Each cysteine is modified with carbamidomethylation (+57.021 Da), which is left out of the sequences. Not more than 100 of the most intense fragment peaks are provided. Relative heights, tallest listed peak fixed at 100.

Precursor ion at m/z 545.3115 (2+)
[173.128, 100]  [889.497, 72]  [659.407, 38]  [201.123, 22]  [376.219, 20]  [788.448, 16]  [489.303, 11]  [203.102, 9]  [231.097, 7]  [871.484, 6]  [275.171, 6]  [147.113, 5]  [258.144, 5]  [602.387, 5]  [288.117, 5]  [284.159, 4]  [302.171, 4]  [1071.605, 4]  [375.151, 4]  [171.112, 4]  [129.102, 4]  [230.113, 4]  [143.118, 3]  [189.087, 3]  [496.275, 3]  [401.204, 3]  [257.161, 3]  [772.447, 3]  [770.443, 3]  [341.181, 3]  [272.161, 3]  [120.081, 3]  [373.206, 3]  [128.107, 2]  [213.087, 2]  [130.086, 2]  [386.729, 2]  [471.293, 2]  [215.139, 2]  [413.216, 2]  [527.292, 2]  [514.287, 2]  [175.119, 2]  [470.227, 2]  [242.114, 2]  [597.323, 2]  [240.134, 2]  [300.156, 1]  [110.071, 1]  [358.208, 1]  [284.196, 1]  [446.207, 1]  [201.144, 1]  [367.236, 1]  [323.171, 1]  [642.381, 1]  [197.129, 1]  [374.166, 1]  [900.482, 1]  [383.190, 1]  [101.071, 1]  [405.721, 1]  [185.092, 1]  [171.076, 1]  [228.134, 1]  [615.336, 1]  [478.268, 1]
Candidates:
1. SITEGLLTQK 99%
Modifications: none
Chemical formula: C47H84N12O17
Error: +0.6 ppm
Share of listed intensity explained: 86%
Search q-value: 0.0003
Neutral mass: 1088.608 Da
Residues the ladder does not order: S1-I2
Marked peaks: 101.071 = imm(Q); 129.102 = y1-H2O; 130.086 = y1-NH3; 143.118 = int. GL-CO; 147.113 = y1; 171.112 = int. GL; 173.128 = a2; 197.129 = int. IT-H2O; 201.123 = b2; 203.102 = int. TE-CO; 213.087 = int. TE-H2O; 215.139 = int. IT; 230.113 = int. TQ; 231.097 = int. TE; 257.161 = y2-H2O; 258.144 = y2-NH3; 275.171 = y2; 284.159 = b3-H2O; 284.196 = int. GLL; 288.117 = int. TEG; 300.156 = int. EGL; 302.171 = b3; 358.208 = y3-H2O; 376.219 = y3; 401.204 = int. ITEG; 470.227 = b5-H2O; 471.293 = y4-H2O; 489.303 = y4; 602.387 = y5; 642.381 = y6-NH3; 659.407 = y6; 770.443 = y7-H2O; 788.448 = y7; 871.484 = y8-H2O; 889.497 = y8

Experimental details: Sample details: material: cells. The digestion used trypsin. Measured on Orbitrap Fusion Lumos.